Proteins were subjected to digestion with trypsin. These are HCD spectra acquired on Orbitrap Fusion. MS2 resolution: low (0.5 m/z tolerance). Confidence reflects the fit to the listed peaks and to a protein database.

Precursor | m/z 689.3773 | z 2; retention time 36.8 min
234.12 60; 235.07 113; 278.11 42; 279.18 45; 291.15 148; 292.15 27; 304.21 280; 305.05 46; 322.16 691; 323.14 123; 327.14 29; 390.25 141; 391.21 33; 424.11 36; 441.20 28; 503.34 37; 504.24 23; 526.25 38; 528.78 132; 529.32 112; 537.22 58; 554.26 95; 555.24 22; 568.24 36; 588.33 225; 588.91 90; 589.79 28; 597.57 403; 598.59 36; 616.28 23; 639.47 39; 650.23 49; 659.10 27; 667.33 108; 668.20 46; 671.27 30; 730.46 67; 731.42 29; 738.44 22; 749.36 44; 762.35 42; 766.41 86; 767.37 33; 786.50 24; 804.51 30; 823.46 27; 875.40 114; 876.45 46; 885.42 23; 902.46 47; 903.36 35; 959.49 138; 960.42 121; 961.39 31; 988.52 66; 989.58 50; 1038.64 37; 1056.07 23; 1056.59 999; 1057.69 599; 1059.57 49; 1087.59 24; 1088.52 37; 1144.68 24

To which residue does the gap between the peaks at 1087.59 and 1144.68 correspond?
The gap equals 57.09 and corresponds to glycine (G), which has a residue mass of 57.02.

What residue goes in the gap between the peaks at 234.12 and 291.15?
Between the peaks lies a gap of 57.03, matching glycine (G), for which the residue mass is 57.02.

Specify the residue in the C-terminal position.
K, lysine.

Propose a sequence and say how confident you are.
1) AIHPGGDNLIVGSK - 0.99

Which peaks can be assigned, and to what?
m/z 234.12: y2
m/z 291.15: y3
m/z 390.25: y4
m/z 503.34: y5
m/z 730.46: y7
m/z 902.46: y9
m/z 959.49: y10
m/z 1056.59: y11
m/z 528.78: y11 2+
m/z 597.57: y12 2+
m/z 322.16: b3
m/z 762.35: b8
m/z 875.40: b9
m/z 988.52: b10
m/z 1087.59: b11
m/z 1144.68: b12
m/z 885.42: y9-NH3
m/z 1038.64: y11-H2O
m/z 588.33: y12-H2O 2+
m/z 304.21: b3-H2O
m/z 1059.57: a11
m/z 731.42: y7 M+1
m/z 876.45: b9 M+1
m/z 989.58: b10 M+1
m/z 1057.69: y11 M+1